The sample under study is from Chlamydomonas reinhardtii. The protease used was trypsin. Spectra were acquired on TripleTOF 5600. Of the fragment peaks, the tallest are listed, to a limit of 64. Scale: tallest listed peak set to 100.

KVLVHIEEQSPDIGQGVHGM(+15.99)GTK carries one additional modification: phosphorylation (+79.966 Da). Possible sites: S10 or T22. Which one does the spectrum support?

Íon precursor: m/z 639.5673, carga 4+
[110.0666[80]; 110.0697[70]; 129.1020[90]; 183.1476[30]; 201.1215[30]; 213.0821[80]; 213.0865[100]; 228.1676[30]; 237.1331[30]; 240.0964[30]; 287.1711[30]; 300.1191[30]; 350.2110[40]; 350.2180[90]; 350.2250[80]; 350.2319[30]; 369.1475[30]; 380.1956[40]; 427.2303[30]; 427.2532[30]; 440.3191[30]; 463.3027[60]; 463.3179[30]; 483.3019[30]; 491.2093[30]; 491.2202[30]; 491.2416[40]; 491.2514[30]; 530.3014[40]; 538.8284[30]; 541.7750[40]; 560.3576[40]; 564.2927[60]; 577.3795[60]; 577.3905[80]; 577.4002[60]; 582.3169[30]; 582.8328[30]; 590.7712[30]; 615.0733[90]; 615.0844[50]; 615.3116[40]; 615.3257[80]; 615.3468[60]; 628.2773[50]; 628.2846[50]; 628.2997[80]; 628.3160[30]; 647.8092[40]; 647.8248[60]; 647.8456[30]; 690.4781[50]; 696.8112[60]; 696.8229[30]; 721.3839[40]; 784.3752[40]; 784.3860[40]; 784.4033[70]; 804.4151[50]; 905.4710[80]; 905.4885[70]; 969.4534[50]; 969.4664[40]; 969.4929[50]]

The modification is placed on T22, which gives KVLVHIEEQSPDIGQGVHGM(+15.99)GT(+79.97)K. Putting the modification on T22 matches b10^2 at 582.3169, y11^2 at 590.7712 and y13^2 at 696.8112; putting it on S10 does not.

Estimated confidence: 99%
Identified fragments:
129.10 y1-H2O
350.22 int(LVH)
615.07 precursor-H3PO4^4
615.33 precursor-H3PO4^4 M+1
110.07 immonium H
463.30 int(LVHI)
577.38 b5
696.81 y13^2
628.28 y6-H3PO4
690.48 b6
969.45 y10-H3PO4
530.30 b9-NH3^2
541.78 y11-H3PO4^2
560.36 b5-NH3
647.81 y13-H3PO4^2
784.38 y8-H3PO4
228.17 b2
287.17 y3-H3PO4
300.12 int(SPD)
440.32 b4
491.22 y5-H3PO4
582.32 b10^2
590.77 y11^2